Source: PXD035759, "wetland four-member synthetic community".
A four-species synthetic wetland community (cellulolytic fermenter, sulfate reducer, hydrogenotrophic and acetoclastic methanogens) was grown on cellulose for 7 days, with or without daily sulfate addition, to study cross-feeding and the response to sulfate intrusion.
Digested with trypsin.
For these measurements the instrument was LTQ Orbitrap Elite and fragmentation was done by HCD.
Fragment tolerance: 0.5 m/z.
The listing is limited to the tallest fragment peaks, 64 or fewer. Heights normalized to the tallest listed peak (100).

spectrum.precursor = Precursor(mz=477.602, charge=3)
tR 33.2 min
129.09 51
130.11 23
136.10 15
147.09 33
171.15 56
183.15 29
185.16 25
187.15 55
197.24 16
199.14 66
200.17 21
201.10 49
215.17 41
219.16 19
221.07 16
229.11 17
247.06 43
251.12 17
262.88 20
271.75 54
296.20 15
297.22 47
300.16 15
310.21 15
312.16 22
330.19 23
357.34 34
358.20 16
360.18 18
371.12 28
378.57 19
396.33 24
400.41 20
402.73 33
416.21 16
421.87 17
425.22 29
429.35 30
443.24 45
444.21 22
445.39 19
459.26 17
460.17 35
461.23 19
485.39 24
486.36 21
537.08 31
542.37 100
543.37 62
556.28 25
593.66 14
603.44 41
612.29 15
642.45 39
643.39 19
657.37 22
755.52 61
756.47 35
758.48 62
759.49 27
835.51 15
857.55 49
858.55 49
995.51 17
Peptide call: MDITIVTDPAKVK 99%
Calculated mass: 1429.7851 Da | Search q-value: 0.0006 | Source protein: Acetyl-CoA decarbonylase/synthase complex subunit beta (cdhC, F4C0K6) | Organism: Methanothrix soehngenii
Peak labels:
y1: 147.09
y5: 542.37
y5^2+: 271.75
y6: 657.37
y7: 758.48
y8: 857.55
y8^2+: 429.35
b2: 247.06
b3: 360.18
b11^2+: 593.66
y1-H2O: 129.09
b4-H2O: 443.24
b5-H2O: 556.28
a2: 219.16
b2-H2O or y2-NH3: 229.11
y7 iso1: 759.49